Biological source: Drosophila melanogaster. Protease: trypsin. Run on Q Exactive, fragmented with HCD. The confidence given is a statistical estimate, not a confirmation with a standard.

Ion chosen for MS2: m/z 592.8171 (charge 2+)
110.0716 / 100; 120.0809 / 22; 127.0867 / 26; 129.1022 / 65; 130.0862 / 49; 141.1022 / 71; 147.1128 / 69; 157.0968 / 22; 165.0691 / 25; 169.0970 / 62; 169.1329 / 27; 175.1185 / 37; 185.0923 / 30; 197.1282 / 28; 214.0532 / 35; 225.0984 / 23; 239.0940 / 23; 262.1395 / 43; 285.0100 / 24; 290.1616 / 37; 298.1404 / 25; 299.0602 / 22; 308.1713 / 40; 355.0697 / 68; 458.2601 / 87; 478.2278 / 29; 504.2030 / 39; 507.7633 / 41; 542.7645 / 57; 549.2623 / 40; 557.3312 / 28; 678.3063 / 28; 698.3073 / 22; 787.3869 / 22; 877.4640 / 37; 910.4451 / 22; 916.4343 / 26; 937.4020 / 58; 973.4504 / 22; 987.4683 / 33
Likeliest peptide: GLHSAN(deam)GVSTIK
Confidence in the match: likely, 70%
Also possible: something else [unlikely, 30%]
Observed mass: 1183.620 Da
Annotated peaks: 110.0716: Imm-H | 147.1128: y1 | 129.1022: y1-H2O | 130.0862: y1-NH3 | 507.7633: y10^2+ | 308.1713: b3 | 877.4640: y9 | 290.1616: b3-H2O